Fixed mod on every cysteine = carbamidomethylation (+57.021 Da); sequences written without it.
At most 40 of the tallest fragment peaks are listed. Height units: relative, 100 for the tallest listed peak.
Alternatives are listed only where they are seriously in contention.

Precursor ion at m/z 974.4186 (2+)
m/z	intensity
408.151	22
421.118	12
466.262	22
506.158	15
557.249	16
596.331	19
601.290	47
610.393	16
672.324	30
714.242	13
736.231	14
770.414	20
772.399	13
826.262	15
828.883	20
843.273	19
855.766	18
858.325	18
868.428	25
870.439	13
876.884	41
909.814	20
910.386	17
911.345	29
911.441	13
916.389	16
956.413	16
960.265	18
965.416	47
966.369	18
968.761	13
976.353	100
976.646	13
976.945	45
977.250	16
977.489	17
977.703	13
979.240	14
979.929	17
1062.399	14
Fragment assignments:
* 601.290 = y(5)+
* 672.324 = y(6)+
* 421.118 = b(3)+
* 1062.399 = b(8)-H2O+
* 965.416 = precursor-H2O++
Match: ECMECLEKPVAPQNDK (60%)

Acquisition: Sample details: organism: Macaca fascicularis; material: sperm. For digestion, trypsin was used. For these measurements the instrument was timsTOF Pro.